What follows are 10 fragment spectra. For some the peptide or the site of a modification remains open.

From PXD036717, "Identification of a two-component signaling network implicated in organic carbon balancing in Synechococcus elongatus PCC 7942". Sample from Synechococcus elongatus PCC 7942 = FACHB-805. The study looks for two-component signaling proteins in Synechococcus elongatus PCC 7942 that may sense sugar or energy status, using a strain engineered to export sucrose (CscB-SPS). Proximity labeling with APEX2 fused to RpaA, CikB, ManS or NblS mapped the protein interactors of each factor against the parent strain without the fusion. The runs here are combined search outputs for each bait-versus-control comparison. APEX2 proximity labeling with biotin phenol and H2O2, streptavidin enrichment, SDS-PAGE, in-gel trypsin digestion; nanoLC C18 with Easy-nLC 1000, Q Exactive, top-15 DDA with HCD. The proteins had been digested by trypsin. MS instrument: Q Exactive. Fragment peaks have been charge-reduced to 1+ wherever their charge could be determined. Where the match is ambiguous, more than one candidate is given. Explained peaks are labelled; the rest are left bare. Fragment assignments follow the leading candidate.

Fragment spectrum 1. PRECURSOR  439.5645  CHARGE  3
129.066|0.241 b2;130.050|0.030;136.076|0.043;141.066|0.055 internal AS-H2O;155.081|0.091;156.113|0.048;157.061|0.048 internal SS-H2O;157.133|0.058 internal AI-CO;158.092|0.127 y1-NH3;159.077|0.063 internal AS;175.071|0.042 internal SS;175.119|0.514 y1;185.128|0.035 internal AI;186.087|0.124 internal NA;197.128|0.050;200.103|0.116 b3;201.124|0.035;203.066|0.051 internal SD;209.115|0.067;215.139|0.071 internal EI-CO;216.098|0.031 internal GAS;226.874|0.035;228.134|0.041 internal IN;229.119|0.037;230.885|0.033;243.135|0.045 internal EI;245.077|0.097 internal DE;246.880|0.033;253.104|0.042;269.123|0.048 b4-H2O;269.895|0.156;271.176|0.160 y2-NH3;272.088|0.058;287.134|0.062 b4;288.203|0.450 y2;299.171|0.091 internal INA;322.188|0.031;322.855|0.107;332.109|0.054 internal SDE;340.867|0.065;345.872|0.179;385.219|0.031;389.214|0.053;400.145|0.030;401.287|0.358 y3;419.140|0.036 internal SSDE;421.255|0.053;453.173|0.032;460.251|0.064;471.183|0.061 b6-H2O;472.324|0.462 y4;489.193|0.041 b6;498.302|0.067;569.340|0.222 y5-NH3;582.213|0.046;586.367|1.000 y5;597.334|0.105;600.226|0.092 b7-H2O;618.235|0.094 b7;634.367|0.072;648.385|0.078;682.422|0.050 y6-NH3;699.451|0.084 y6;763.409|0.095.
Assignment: AGASSDEINAIIR (confidence 0.99)
Molecular formula: C54H93N17O21; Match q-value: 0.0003; Order not fixed by the main ion series: A1-G2, S5-D6

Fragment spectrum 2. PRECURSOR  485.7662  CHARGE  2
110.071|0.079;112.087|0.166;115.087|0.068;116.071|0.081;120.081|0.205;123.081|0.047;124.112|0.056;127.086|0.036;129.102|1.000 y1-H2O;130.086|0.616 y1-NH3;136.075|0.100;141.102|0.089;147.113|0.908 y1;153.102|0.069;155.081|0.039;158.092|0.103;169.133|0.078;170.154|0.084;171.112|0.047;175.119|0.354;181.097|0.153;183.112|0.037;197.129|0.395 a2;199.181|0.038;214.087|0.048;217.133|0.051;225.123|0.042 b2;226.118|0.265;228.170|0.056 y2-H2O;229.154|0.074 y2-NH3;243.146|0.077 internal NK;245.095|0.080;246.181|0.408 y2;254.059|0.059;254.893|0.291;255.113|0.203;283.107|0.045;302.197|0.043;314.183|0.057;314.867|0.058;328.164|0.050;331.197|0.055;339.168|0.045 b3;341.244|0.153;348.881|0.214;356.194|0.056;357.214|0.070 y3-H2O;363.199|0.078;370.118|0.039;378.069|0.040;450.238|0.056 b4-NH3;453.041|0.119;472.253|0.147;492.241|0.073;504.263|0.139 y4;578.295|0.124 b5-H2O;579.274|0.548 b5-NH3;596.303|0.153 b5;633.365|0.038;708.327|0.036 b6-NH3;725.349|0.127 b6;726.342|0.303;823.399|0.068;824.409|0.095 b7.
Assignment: [Gln->pyro-Glu]-QLNKEEVK (confidence 0.99)
Molecular formula: C42H71N11O15; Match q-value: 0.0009; Order not fixed by the main ion series: Q1-L2

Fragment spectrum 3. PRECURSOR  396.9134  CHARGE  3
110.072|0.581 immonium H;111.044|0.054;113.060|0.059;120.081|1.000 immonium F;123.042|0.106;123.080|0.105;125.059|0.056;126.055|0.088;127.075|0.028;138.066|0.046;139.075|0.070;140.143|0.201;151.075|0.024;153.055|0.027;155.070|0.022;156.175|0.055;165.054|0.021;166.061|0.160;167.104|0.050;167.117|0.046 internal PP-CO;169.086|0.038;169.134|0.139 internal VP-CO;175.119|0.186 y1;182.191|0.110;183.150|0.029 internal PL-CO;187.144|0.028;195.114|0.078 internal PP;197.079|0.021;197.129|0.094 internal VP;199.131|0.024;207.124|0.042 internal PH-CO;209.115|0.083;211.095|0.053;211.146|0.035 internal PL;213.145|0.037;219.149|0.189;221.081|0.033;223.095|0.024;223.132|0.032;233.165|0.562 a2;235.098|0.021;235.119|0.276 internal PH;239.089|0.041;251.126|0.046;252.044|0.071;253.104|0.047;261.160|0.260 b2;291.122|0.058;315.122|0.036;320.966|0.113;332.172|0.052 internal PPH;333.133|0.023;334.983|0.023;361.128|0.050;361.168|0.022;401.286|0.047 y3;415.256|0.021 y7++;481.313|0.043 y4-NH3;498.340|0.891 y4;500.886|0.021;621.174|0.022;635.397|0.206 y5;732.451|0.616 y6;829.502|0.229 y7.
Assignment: IFVPPHPLIR (confidence 0.99)
Molecular formula: C59H93N15O11; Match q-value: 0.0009; Order not fixed by the main ion series: I1-F2

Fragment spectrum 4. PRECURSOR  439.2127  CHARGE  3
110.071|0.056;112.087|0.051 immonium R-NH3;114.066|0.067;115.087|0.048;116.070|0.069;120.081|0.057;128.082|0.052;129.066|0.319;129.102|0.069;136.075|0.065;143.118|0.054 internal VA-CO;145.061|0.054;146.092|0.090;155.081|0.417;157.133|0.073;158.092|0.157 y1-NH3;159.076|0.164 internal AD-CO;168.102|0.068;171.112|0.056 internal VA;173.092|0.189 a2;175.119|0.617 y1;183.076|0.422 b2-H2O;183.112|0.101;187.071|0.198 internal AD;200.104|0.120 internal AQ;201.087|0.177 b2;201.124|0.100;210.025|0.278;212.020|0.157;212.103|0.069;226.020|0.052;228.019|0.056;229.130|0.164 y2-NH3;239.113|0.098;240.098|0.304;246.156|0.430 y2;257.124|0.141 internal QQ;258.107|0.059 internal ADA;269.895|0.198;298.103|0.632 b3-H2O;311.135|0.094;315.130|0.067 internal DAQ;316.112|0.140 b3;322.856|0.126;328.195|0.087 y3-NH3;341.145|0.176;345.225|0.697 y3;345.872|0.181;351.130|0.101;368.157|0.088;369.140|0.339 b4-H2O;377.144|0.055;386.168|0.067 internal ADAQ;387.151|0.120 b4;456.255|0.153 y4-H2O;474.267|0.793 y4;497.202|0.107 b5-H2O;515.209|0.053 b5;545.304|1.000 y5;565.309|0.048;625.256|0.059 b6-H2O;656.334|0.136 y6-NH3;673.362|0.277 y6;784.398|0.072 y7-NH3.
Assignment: EADAQQQAEVAR (confidence 0.99)
Molecular formula: C52H86N18O22; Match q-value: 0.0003; Order not fixed by the main ion series: E1-A2

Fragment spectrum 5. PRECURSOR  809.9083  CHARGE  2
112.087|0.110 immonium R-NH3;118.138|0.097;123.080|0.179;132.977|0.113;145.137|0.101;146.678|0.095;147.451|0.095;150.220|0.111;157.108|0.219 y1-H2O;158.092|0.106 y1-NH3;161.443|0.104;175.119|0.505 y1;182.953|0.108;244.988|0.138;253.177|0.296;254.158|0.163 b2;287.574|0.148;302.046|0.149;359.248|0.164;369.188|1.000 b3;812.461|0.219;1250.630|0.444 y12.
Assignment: RPDFIAPGGNAYGQR (confidence 0.60) / other (confidence 0.40)

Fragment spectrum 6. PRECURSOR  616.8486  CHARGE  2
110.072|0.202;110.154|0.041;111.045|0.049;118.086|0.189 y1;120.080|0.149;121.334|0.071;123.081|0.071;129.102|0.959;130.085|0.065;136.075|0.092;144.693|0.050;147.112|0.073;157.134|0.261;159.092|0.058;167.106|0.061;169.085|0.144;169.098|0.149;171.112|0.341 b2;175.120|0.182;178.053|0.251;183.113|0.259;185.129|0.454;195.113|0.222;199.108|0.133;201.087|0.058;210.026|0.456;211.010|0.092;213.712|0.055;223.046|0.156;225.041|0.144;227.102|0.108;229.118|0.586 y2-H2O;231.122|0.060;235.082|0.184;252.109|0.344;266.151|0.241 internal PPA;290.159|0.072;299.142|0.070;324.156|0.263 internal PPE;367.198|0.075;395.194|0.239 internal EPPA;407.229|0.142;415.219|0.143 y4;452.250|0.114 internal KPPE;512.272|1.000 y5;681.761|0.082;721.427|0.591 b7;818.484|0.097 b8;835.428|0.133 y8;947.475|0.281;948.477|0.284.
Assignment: LGVKPPEPPAEV (confidence 0.90)
Molecular formula: C57H93N13O17; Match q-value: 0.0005; Order not fixed by the main ion series: L1-G2, V3-K4, P5-E7, P9-E11

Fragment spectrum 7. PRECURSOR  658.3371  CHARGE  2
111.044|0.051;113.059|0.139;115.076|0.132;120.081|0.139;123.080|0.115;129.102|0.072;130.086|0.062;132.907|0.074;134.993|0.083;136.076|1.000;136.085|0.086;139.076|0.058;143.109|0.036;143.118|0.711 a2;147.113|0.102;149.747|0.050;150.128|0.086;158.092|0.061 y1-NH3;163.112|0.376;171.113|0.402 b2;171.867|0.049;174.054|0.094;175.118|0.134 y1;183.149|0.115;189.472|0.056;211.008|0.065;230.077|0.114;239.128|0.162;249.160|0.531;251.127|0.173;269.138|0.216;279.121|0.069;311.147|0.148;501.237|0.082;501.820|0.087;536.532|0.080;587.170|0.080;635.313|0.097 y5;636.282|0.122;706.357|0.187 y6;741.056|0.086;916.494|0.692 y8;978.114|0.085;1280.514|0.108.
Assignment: AVNDPIADMLTR (confidence 0.90)
Molecular formula: C55H94N16O19S; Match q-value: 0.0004; Order not fixed by the main ion series: A1-V2, N3-D4, P5-I6, D8-T11

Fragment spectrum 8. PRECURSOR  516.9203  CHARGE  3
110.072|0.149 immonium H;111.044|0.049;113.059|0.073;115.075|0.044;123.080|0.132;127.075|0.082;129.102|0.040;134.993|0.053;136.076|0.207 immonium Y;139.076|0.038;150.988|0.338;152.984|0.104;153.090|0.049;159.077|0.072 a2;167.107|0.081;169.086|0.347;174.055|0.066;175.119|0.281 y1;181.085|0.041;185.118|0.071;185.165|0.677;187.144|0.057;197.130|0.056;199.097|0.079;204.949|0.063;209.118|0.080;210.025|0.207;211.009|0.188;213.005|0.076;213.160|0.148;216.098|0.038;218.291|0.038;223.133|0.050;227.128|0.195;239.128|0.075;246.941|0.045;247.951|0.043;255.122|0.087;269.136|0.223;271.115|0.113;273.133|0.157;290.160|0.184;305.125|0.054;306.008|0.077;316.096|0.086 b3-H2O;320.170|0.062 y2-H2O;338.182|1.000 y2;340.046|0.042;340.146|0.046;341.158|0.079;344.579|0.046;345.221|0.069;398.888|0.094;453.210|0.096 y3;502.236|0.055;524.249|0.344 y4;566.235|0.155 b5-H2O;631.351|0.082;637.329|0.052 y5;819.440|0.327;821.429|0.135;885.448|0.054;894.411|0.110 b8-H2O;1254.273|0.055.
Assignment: EGM[Oxidation]IHISQIADYR (confidence 0.90)
Molecular formula: C66H105N19O22S; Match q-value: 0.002; Order not fixed by the main ion series: E1-Q8

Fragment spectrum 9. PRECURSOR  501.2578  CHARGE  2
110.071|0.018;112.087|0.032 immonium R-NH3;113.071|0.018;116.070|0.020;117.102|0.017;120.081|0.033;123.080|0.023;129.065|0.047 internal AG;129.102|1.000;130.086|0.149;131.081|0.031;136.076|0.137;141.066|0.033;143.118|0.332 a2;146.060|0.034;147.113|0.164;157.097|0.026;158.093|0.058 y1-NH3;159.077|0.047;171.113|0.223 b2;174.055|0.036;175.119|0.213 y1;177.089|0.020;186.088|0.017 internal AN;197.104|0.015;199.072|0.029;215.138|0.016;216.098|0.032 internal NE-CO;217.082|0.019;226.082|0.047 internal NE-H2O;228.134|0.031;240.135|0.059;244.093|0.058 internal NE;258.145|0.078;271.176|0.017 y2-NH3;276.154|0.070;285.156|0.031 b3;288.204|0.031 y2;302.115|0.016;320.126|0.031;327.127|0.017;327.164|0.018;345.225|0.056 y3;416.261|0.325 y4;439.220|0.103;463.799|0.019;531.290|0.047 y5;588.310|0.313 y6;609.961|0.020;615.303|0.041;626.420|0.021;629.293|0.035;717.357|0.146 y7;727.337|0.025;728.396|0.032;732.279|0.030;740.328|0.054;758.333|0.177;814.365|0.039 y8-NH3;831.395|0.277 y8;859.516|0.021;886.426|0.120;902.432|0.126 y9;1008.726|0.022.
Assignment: VANEGDAGLR (confidence 0.90)
Molecular formula: C40H68N14O16; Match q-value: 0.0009; Order not fixed by the main ion series: none

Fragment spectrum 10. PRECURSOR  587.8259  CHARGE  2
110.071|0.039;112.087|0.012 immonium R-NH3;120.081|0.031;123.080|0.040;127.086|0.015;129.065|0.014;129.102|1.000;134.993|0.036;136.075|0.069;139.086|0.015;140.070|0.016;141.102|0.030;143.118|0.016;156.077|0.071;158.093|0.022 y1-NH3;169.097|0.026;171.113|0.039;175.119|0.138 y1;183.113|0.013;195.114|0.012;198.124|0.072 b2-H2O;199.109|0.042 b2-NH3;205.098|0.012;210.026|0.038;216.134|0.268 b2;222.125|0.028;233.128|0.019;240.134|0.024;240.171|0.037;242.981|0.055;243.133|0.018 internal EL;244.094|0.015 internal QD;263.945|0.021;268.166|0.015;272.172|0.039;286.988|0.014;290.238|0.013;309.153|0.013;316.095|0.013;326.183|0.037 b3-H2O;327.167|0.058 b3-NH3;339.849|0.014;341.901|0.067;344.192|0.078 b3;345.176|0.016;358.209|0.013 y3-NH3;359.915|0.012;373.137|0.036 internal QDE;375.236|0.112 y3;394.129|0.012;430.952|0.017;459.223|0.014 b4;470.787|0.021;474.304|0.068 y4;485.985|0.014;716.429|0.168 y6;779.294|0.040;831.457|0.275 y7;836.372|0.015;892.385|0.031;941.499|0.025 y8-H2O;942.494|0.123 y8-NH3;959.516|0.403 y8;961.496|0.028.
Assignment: SKQDELVSLR (confidence 0.99)
Molecular formula: C49H87N15O18; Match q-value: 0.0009; Order not fixed by the main ion series: S1-K2, E5-L6, S8-L9